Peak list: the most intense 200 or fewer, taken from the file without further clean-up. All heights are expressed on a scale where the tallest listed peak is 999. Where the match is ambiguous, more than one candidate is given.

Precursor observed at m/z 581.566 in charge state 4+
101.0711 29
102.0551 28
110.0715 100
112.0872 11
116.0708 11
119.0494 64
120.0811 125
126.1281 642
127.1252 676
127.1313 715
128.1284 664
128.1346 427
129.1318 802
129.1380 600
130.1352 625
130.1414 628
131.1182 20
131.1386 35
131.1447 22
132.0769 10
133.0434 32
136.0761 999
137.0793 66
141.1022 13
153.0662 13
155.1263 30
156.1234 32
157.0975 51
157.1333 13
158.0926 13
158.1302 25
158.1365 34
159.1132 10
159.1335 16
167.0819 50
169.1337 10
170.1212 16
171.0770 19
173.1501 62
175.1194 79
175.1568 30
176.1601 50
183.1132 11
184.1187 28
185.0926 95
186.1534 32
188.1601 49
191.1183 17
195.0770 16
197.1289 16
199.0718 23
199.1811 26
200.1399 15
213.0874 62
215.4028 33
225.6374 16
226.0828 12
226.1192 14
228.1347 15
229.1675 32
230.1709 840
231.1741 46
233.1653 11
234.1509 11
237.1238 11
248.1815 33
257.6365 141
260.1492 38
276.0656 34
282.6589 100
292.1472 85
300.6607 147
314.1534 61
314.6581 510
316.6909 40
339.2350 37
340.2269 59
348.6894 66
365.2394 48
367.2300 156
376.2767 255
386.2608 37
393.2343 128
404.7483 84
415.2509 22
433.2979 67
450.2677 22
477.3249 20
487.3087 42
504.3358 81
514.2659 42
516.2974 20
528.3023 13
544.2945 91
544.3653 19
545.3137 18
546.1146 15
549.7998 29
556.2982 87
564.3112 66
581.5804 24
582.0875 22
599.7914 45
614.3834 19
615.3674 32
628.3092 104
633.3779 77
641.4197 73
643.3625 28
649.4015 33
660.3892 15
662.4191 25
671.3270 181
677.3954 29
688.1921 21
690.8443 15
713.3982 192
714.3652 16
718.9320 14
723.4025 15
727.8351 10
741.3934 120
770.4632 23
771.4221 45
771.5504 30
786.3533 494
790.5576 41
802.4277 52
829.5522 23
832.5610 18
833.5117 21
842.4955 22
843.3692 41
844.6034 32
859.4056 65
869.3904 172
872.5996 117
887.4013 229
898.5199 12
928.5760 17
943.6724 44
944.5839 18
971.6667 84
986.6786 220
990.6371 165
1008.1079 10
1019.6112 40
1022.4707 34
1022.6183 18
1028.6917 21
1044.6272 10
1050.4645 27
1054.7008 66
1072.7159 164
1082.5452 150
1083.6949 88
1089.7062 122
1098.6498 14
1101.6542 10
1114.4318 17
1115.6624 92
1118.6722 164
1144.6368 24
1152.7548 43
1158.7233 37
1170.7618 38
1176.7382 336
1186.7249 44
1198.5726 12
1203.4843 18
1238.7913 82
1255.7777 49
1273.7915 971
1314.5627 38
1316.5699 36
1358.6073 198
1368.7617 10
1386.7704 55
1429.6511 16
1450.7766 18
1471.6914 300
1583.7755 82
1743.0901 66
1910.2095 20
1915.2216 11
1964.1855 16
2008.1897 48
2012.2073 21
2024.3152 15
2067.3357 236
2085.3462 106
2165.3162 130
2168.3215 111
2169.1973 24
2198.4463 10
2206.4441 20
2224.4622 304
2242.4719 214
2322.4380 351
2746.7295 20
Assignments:
y1: 376.2767
y2: 504.3358
y3: 633.3779
y4: 990.6371
y5: 1089.7062
y6: 1176.7382
y7: 1273.7915
y8++: 718.9320
b1: 393.2343
b2: 556.2982
b3: 671.3270
b4: 786.3533
b5: 887.4013
b6: 1050.4645
y2-NH3: 487.3087
y3-H2O: 615.3674
y6-H2O: 1158.7233
y7-H2O: 1255.7777
b5-H2O: 869.3904
a1: 365.2394
a2: 528.3023
a5: 859.4056
a6: 1022.4707
internal-SVK[TMT6plex]: 544.3653
internal-PSVK[TMT6plex]: 641.4197
internal-PSVK[TMT6plex]E: 770.4632
internal-PSVK[TMT6plex]EQ: 898.5199
Imm-Q: 101.0711
Imm-E: 102.0551
Imm-Y: 136.0761
intact tag: 230.1709
reporter: 126.1281
reporter: 127.1252
reporter: 127.1313
reporter: 128.1284
reporter: 128.1346
reporter: 129.1318
reporter: 129.1380
reporter: 130.1352
reporter: 130.1414
reporter: 131.1386
reporter: 131.1447
Imm-Y iso1: 137.0793
intact tag iso1: 231.1741
Proposed peptide: [TMT6plex]-YYDDTYPSVK[TMT6plex]EQK[TMT6plex] - high
Modified residues: a TMT 6/10/11-plex tag on the N-terminus, a TMT 6/10/11-plex tag on K10 and a TMT 6/10/11-plex tag on K13
Chemical formula: C98[13C]12H166N19[15N]3O32
Intensity explained: 57%
Bond coverage: 12 of 12
Protein's organism: Homo sapiens
Stretches of unproven order: none

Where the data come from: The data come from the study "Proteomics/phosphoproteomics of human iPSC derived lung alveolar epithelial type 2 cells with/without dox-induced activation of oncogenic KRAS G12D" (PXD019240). Sample origin: Homo sapiens. Recorded for this sample: strain: iPSC line with NKX2-1 GFP and SFTPC tdTomato reporters; material: iPSC-derived alveolar epithelial type 2 cells; genotype: doxycycline-inducible KRAS G12D in AAVS1; extract: whole proteome; tmt mix: doxycycline vs vehicle. Proteolysis was carried out with trypsin. Which instrument? Q Exactive HF-X. Peaks come from MaxQuant's processed lists, in which most multiply charged fragments are given as 1+.